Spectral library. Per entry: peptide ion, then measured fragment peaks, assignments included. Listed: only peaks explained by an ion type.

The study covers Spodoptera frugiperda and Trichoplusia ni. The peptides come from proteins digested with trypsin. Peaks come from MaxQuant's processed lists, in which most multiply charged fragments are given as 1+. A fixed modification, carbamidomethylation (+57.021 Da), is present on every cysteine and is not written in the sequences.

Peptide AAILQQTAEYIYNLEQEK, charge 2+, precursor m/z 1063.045
129.102 9 y1-18
136.076 10 imm. Y
143.082 8 b2
147.113 10 y1
199.181 8 int. IL-28
227.175 8 int. IL
242.150 24 int. LQ
256.166 100 b3
257.125 12 int. QQ
258.146 8 y2-18
276.154 11 y2
341.254 9 a4
355.232 9 int. ILQ
369.250 19 b4
386.204 11 y3-18
387.187 19 y3-17
391.197 8 int. IYN
404.213 15 y3
515.245 12 y4-18
533.257 24 y4
646.340 18 y5
760.384 31 y6
923.446 44 y7
1036.531 20 y8
1199.595 23 y9
1328.639 16 y10
1399.672 18 y11
1500.723 21 y12
1611.749 9 y13-17
Match probability: 99%

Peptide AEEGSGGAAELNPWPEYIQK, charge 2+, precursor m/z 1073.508
129.102 8 y1-18
147.113 9 y1
173.092 10 a2
201.087 20 b2
212.103 6 int. NP
227.103 13 int. PE
256.144 5 int. PW-28
257.161 10 y2-18
258.145 16 y2-17
275.171 15 y2
284.138 8 int. PW
325.187 15 int. LNP
330.130 7 b3
388.255 12 y3
390.166 28 int. PEY
503.252 13 int. PEYI
551.320 19 y4
570.214 7 b7-18
631.311 12 int. PEYIQ
641.251 10 b8-18
659.262 8 b8
673.299 7 int. PWPEY
759.400 7 y6-18
777.414 100 y6
786.383 9 int. PWPEYI
963.495 10 y7
1060.546 55 y8
1157.569 5 y9-17
1174.588 17 y9
1287.674 9 y10
1416.715 6 y11
1487.757 8 y12
Match probability: 99%